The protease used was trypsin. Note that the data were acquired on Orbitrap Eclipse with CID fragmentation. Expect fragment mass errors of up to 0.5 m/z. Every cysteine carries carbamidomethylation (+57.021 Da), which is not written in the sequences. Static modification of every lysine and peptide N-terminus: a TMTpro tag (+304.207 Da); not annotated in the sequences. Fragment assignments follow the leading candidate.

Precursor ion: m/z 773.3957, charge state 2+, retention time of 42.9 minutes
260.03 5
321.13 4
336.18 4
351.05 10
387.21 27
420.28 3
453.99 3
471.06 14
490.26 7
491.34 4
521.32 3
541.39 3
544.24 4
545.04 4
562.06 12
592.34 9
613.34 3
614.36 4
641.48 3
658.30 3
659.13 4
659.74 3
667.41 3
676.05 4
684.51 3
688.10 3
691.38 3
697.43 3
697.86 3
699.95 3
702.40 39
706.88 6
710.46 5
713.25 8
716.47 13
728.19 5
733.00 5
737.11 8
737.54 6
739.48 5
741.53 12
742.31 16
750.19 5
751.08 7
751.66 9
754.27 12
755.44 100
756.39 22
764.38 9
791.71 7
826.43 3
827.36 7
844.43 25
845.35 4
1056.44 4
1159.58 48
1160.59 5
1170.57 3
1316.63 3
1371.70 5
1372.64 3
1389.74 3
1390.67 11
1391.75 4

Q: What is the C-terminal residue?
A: R, that is, arginine.

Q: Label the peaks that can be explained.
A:
  387.21 y3
  716.47 y6
  844.43 y7
  1056.44 y9
  1170.57 y10
  490.26 b2
  702.40 b4
  1159.58 b8
  1371.70 b10
  826.43 y7-H2O
  827.36 y7-NH3
  684.51 b4-H2O
  764.38 prec-H2O^2
  845.35 y7 M+1
  1160.59 b8 M+1
  1372.64 b10 M+1

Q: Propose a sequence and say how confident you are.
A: ANPDQITDPDR
Probability: 0.99

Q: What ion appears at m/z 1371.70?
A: m/z 1371.70 is assigned as b10, that is, the first 10 residues (ANPDQITDPD), charge 1+.

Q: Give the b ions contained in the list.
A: b2, b4, b8 and b10.

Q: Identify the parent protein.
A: LysM domain-containing protein (KY5_7199c, A0A291QL12), residues 140 to 150.